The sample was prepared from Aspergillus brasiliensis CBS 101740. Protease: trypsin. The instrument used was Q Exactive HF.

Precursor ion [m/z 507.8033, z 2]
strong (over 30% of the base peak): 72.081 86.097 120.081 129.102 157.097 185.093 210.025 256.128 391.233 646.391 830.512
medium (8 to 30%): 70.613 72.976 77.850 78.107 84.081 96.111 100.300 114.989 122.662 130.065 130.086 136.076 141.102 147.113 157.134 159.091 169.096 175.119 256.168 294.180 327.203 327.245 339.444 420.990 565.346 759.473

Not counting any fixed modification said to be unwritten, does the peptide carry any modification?
No modification to report.

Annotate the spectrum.
391.23 is y3 | 86.10 is immonium L/I | 185.09 is b2 | 256.13 is b3 | 120.08 is immonium F | 646.39 is y6 | 157.10 is a2 | 129.10 is y1-H2O | 830.51 is y8 | 84.08 is immonium K-NH3 | 147.11 is y1 | 759.47 is y7 | 169.10 is internal PA | 327.20 is internal ALAA | 130.09 is y1-NH3 | 141.10 is internal PA-CO | 294.18 is y2

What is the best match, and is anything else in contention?
- SPALAALPFK - high